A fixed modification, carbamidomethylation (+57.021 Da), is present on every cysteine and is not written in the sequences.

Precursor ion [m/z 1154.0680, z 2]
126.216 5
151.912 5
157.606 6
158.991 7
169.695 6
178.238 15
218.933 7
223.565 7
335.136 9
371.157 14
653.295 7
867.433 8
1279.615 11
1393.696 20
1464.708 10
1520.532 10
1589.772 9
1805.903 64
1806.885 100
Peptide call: EATSIPMLANGNIQSVEDVYR [90%]
PTMs: none | Elemental formula: C98H159N27O35S | Monoisotopic mass: 2306.1213 Da | Precursor mass error: +0.1 ppm | Explained intensity: 40% | Bonds covered: 5 of 20 | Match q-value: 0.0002 | From protein: tRNA-dihydrouridine(16/17) synthase [NAD(P)(+)] (LOC113506029, A0A7E5WV28) | Measured neutral mass: 2306.121 Da | Order taken from the database: E1-I5, P6-L8, G11-Q14, S15-R21
Ions assigned: b4-H2O (371.157), y7 (867.433), y11 (1279.615), y12 (1393.696), y13 (1464.708), y16 (1805.903)

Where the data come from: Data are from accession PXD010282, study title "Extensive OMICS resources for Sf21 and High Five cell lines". Species in the dataset: Spodoptera frugiperda and Trichoplusia ni. Protein cleavage by trypsin. Fragment peaks have been charge-reduced to 1+ wherever their charge could be determined.